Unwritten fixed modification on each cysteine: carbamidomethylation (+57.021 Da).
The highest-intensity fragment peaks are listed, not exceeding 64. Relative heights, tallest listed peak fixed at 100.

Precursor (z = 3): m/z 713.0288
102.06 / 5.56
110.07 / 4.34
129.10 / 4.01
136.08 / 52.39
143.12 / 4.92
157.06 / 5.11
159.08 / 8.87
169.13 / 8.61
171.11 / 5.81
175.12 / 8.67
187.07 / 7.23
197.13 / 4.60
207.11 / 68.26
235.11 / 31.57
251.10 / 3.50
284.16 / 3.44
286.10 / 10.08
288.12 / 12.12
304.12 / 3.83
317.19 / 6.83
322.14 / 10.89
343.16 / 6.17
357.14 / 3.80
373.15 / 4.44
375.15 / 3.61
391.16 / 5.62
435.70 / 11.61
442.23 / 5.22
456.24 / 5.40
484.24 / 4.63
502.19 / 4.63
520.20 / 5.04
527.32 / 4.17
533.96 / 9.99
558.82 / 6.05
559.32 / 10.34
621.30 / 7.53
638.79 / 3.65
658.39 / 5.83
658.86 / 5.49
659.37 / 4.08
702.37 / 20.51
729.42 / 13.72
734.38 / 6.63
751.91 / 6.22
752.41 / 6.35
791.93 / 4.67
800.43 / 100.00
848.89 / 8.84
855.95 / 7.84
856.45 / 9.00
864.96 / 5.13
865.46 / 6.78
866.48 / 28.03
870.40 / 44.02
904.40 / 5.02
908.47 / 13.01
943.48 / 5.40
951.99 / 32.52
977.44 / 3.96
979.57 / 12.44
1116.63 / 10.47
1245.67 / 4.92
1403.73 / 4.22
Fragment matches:
| m/z | ion |
|---|---|
| 175.12 | y1 |
| 317.19 | y3 |
| 559.32 | y5 |
| 658.39 | y6 |
| 729.42 | y7 |
| 866.48 | y8 |
| 979.57 | y9 |
| 1116.63 | y10 |
| 558.82 | y10++ |
| 1245.67 | y11 |
| 658.86 | y12++ |
| 1403.73 | y13 |
| 702.37 | y13++ |
| 751.91 | y14++ |
| 800.43 | y15++ |
| 864.96 | y16++ |
| 908.47 | y17++ |
| 951.99 | y18++ |
| 235.11 | b2 |
| 322.14 | b3 |
| 855.95 | y16-H2O++ |
| 391.16 | b4-H2O |
| 520.20 | b5-H2O |
| 207.11 | a2 |
| 143.12 | int. AV-CO |
| 159.08 | int. SA |
| 169.13 | int. PV-CO |
| 171.11 | int. AV |
| 197.13 | int. PV |
| 251.10 | int. YS |
| 284.16 | int. PVS |
| 288.12 | int. SAE |
| 484.24 | int. PVSAE |
| 621.30 | int. PVSAEH |
| 102.06 | E immonium |
| 110.07 | H immonium |
| 136.08 | Y immonium |
| 752.41 | y14++ isotope |
| 856.45 | y16-H2O++ isotope |
| 865.46 | y16++ isotope |
Assignment: AYSSEPVSAEHLHAVLEAAR
Assignment confidence: very strong, 99%
Also possible: none close
Modified residues: none
Theoretical neutral mass: 2136.0600 Da
Precursor mass error: +2.1 ppm
Backbone bonds with an ion: 16 of 19
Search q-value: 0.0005
Protein match: Nitroreductase family protein (BTH_I2938, Q2SUF4)
Residues: 24-43
Taxon: Burkholderia thailandensis
Order not fixed by the main ion series: A1-Y2, L16-E17

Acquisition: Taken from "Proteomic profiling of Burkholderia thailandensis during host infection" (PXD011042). Species in the dataset: Homo sapiens and Burkholderia thailandensis. Experimental condition: extract: total lysate (input); fraction: gel band 9. The proteins were cleaved with trypsin. Instrument for these spectra: Q Exactive.